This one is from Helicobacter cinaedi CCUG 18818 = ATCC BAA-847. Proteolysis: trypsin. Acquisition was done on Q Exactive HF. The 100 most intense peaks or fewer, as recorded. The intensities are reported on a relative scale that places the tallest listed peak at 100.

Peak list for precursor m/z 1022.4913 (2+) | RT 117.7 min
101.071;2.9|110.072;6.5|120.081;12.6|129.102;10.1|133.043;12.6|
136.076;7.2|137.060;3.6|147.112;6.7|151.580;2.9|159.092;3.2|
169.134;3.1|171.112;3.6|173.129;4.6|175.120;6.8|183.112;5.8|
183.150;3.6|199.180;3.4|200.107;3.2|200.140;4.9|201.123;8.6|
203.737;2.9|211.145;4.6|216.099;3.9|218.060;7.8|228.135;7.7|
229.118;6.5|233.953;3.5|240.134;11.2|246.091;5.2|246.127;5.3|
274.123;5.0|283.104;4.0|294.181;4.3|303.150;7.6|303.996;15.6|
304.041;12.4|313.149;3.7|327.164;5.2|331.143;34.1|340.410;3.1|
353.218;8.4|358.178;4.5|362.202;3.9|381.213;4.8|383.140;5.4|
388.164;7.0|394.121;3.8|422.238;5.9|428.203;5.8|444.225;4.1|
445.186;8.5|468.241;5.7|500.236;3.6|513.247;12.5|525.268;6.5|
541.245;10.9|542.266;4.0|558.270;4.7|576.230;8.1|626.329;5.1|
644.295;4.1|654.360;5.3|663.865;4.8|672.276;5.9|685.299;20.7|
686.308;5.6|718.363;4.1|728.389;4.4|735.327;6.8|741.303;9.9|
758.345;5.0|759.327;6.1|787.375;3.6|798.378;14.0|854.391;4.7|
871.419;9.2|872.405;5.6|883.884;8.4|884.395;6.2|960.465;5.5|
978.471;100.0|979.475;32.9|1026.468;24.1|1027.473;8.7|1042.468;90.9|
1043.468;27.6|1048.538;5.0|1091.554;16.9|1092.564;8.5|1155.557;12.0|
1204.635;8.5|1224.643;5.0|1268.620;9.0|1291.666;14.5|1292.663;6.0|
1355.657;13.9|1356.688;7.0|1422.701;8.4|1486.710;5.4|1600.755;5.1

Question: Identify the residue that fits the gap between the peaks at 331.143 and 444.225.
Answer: The gap equals 113.082 and corresponds to leucine or isoleucine (L/I), which has a residue mass of 113.084.

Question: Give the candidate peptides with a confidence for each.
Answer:
1. IGC(+57.02)LNMSLIPM(+15.99)LC(+57.02)GSSFK 0.99

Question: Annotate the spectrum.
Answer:
m/z 120.081: imm. F
m/z 129.102: y1-H2O
m/z 133.043: imm. C(cam)
m/z 147.112: y1
m/z 171.112: b2
m/z 294.181: y2
m/z 303.150: a3
m/z 331.143: b3
m/z 358.178: int IPM(+15.99)
m/z 381.213: y3
m/z 388.164: int C(+57.02)LN
m/z 444.225: b4
m/z 445.186: int GC(+57.02)LN
m/z 468.241: y4
m/z 525.268: y5
m/z 541.245: b5-NH3
m/z 558.270: b5
m/z 672.276: b6-NH3
m/z 685.299: y6
m/z 686.308: y6 isotope
m/z 759.327: b7-NH3
m/z 798.378: y7
m/z 871.419: b8-H2O
m/z 872.405: b8-NH3
m/z 978.471: y9-CH4SO
m/z 979.475: y9-CH4SO isotope
m/z 1042.468: y9
m/z 1043.468: y9 isotope
m/z 1091.554: y10-CH4SO
m/z 1092.564: y10-CH4SO isotope
m/z 1155.557: y10
m/z 1204.635: y11-CH4SO
m/z 1268.620: y11
m/z 1291.666: y12-CH4SO
m/z 1292.663: y12-CH4SO isotope
m/z 1355.657: y12
m/z 1422.701: y13-CH4SO
m/z 1486.710: y13
m/z 1600.755: y14

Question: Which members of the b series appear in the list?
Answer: b2, b3, b4 and b5.

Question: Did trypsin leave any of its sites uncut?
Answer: Missed sites: 0.

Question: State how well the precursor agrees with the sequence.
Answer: Theoretical m/z 1022.4904; mass error +0.9 ppm.